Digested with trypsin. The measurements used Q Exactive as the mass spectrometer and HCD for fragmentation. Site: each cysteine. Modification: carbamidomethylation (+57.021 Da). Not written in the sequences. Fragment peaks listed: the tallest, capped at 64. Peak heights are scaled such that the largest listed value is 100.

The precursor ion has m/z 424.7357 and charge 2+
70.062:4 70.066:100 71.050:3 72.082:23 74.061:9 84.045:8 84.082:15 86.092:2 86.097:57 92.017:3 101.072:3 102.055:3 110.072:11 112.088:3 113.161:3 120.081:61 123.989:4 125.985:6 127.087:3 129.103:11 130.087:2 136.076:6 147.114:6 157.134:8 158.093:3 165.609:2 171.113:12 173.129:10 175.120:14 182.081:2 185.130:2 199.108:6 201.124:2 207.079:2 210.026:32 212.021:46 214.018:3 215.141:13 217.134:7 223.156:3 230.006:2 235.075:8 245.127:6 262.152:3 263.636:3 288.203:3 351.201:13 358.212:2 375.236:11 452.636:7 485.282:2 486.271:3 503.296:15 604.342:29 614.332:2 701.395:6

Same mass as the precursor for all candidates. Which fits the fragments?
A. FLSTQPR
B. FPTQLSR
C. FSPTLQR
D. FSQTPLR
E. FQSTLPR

Answer: B

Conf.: 99%
Matched peaks: 70.066 imm P; 120.081 imm F; 86.097 imm L/I; 604.342 y(5); 503.296 y(4); 175.120 y(1); 351.201 y(6)(2+); 171.113 PT-CO internal; 375.236 y(3); 173.129 LS-CO internal; 74.061 imm T; 84.045 imm Q-NH3; 217.134 a(2); 199.108 PT internal; 245.127 b(2); 701.395 y(6); 262.152 y(2); 101.072 imm Q; 486.271 y(4)-NH3; 112.088 imm R-NH3; 158.093 y(1)-NH3; 485.282 y(4)-H2O; 358.212 y(3)-NH3; 201.124 LS internal